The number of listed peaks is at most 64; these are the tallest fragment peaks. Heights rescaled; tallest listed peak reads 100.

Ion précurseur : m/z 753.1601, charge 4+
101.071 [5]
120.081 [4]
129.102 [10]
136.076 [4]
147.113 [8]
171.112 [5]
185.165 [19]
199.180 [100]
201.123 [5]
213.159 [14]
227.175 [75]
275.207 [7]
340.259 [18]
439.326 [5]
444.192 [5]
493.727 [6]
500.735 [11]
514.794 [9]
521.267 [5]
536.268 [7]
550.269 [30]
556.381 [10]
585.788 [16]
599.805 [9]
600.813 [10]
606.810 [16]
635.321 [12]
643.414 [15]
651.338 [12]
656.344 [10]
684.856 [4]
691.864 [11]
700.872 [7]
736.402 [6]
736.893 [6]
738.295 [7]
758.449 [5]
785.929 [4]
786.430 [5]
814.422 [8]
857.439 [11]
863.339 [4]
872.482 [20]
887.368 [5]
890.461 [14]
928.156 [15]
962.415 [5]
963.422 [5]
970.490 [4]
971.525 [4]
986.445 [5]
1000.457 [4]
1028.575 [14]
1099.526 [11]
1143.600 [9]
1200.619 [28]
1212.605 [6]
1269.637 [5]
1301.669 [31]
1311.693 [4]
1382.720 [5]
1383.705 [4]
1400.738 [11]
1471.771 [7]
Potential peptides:
#1 LIIVEGC(+57.02)QRQGAIVAVTGDGVNDSPALKK picked at isotope +1 (confidence 90%)
Modified residues: carbamidomethylation on C7; Chemical formula: C129H222N38O42S; Share of listed intensity explained: 70%; Bonds covered: 16 of 28; Neutral mass: 3008.611 Da (M+1 peak); Residues whose order the peaks leave open: G6-I13, G20-V21, N22-D23, P25-L27
Annotated peaks:
* 101.071 = immonium Q
* 129.102 = y1-H2O
* 147.113 = y1
* 171.112 = internal-VA
* 185.165 = internal-IV-CO
* 199.180 = a2
* 201.123 = internal-VT
* 213.159 = internal-IV
* 227.175 = b2
* 275.207 = y2
* 340.259 = b3
* 439.326 = b4
* 514.794 = y10^2+
* 556.381 = y5
* 600.813 = y12^2+
* 643.414 = y6
* 651.338 = y13^2+
* 691.864 = y14-H2O^2+
* 700.872 = y14^2+
* 785.929 = y16^2+
* 786.430 = y16^2+ M+1
* 814.422 = y24^3+
* 857.439 = y25^3+
* 872.482 = y8
* 890.461 = y26^3+
* 928.156 = y27^3+
* 1028.575 = y10
* 1143.600 = y11
* 1200.619 = y12
* 1301.669 = y13
* 1382.720 = y14-H2O
* 1383.705 = y14-NH3
* 1400.738 = y14
* 1471.771 = y15

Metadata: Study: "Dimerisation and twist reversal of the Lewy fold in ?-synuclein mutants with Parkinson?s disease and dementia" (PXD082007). The biological source of the sample is Homo sapiens. Conditions of this sample: material: brain; extract: sarkosyl-insoluble fraction; method: label-free LC-MS/MS, Q Exactive Plus. Protease used: trypsin. Ion dissociation was performed by HCD.